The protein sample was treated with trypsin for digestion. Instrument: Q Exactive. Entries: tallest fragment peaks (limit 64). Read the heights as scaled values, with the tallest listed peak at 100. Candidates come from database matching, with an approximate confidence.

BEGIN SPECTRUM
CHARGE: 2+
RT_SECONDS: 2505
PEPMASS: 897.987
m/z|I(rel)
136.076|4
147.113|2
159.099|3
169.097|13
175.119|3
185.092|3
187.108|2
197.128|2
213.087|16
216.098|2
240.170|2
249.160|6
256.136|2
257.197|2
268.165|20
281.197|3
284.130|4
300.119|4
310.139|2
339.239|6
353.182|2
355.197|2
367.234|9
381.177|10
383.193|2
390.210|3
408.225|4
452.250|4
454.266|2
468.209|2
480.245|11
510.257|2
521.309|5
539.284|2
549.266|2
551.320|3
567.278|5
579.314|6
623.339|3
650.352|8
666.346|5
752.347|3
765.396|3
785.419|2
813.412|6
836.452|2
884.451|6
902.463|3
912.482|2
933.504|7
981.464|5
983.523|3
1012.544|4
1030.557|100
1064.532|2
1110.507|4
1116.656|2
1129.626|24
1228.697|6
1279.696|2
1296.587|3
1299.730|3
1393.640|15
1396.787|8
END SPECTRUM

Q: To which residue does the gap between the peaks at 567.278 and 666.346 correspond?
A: gap=99.068; residue=valine (V); residue mass=99.068

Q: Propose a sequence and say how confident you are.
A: VSPDPAVVPPNVLEYAK - 0.99

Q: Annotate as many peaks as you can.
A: immonium Y = 136.08; y1 = 147.11; b2-H2O = 169.10; internal-SP = 185.09; b2 = 187.11; internal-VP = 197.13; internal-PD = 213.09; internal-PAV = 268.17; internal-SPD = 300.12; internal-PDP = 310.14; internal-PAVV = 367.23; b4-H2O = 381.18; internal-DPAV = 383.19; internal-VPPN = 408.23; internal-PDPAV = 480.25; y4 = 510.26; internal-PPNVL = 521.31; a6 = 539.28; b6-H2O = 549.27; b6 = 567.28; internal-PDPAVV = 579.31; y5 = 623.34; internal-PPNVLE = 650.35; b7 = 666.35; y7 = 836.45; y8 = 933.50; y9-H2O = 1012.54; y9 = 1030.56; y10 = 1129.63; y11 = 1228.70; y12 = 1299.73; y13 = 1396.79

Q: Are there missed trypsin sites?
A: Missed cleavages: none.